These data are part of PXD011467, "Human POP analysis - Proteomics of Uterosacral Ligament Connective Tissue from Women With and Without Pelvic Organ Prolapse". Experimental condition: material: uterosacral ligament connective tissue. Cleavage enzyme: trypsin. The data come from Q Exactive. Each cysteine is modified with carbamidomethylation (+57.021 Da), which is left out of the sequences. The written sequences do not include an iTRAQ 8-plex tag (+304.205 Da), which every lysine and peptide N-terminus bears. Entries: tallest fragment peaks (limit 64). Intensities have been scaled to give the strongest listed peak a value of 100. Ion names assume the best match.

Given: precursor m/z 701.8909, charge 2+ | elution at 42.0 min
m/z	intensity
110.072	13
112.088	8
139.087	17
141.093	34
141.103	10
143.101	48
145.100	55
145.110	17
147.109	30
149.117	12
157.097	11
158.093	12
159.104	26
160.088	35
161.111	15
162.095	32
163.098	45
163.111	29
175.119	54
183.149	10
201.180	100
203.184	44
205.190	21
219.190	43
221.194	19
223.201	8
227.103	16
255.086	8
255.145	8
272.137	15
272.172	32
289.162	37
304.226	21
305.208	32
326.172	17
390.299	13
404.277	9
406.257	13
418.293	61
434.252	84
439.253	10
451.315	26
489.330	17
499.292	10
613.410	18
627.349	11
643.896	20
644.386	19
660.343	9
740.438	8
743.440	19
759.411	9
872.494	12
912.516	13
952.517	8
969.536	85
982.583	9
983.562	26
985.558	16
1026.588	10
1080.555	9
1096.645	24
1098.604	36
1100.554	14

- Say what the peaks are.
    175.12 y1 +R
  289.16 y2 +N
  743.44 y6
  969.54 y8 +PE
  434.25 b1 +E
  660.34 b3 +PE
  759.41 b4 +V
  872.49 b5 +L
  158.09 y1-NH3
  272.14 y2-NH3
  627.35 y5-NH3
  952.52 y8-NH3
  406.26 a1
  326.17 int. PEV
  439.25 int. PEVL
  112.09 immonium R-NH3
  305.21 cleaved tag

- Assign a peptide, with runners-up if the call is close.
  EPEVLLENR
Match confidence: 0.99
Other candidates: nothing close

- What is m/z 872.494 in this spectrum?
  m/z 872.494 is b5: the first 5 residues (EPEVL), charge 1+.